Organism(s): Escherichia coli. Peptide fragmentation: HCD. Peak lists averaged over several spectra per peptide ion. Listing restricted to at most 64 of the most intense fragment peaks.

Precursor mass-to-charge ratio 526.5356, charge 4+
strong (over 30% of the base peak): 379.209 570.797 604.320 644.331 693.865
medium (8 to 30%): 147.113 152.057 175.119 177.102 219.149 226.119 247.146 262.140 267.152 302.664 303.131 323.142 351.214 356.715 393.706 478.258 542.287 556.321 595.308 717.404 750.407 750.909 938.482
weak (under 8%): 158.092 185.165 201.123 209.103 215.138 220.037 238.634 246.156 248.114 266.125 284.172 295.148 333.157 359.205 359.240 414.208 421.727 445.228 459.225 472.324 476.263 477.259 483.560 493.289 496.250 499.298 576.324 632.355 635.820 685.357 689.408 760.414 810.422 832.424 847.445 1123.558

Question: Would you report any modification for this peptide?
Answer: No, nothing to report.

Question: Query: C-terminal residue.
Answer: R, arginine.

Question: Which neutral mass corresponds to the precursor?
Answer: The calculation (m/z − 1.00728) × 4 returns 2102.113 Da.

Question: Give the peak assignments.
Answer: 175.119: y1 +R, 246.156: y2 +A, 556.321: y5 +PVN, 356.715: y6++ +R, 478.258: y9++ +GAD, 542.287: y10++ +Q, 570.797: y11++ +G, 644.331: y12++ +F, 693.865: y13++ +V, 750.407: y14++ +I, 209.103: b2 +HA, 266.125: b3 +G, 379.209: b4 +I, 476.263: b5 +P, 238.634: b5++, 604.320: b6 +Q, 302.664: b6++, 717.404: b7 +I, 359.205: b7++, 158.092: y1-NH3, 810.422: y7-NH3, 938.482: y9-NH3, 1123.558: y11-NH3, 635.820: y12-NH3++, 685.357: y13-NH3++, 248.114: b3-H2O, 351.214: a4, 576.324: a6, 689.408: a7, 219.149: internal VF-CO, 226.119: internal PQ, 247.146: internal VF, 333.157: internal FGQ, 750.909: y14++ 13C

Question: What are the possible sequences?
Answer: HAGIPQIVFGQGADRPVNAR - 99%

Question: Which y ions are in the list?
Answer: y1, y2, y5, y6, y9, y10, y11, y12, y13 and y14.

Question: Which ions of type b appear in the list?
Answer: b2, b3, b4, b5, b6 and b7.

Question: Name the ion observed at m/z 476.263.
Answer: The ion b5 accounts for m/z 476.263: the first 5 residues (HAGIP), charge 1+.